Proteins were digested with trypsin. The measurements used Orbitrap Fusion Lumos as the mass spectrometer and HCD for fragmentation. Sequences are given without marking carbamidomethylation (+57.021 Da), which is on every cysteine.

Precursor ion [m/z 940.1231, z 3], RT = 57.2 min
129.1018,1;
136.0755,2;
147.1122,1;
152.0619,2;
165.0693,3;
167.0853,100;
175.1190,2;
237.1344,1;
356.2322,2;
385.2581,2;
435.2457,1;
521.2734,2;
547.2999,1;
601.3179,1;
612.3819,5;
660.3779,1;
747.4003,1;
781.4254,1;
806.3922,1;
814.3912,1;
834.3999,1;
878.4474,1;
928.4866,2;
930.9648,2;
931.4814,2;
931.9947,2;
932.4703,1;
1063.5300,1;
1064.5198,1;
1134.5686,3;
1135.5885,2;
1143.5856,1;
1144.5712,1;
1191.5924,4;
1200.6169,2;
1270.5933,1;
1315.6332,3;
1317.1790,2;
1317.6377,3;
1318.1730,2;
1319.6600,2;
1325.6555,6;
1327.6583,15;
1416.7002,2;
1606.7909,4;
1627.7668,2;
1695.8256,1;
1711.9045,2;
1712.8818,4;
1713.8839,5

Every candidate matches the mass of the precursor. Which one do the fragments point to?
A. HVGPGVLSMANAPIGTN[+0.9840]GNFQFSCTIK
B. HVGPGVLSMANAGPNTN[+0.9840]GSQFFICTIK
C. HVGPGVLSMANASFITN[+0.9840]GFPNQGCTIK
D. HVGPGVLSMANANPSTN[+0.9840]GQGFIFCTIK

Candidate B: HVGPGVLSMANAGPNTN[+0.9840]GSQFFICTIK.

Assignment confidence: 0.95
Annotation:
147.1122,y1
521.2734,y4
781.4254,y6
928.4866,y7
1143.5856,y9
1200.6169,y10
1315.6332,y11
1627.7668,y14
814.3912,y14^2+
237.1344,b2
547.2999,b6
660.3779,b7
878.4474,b9
1063.5300,b11
1134.5686,b12
1191.5924,b13
129.1018,y1-18
834.3999,y15-17^2+
931.4814,b10-18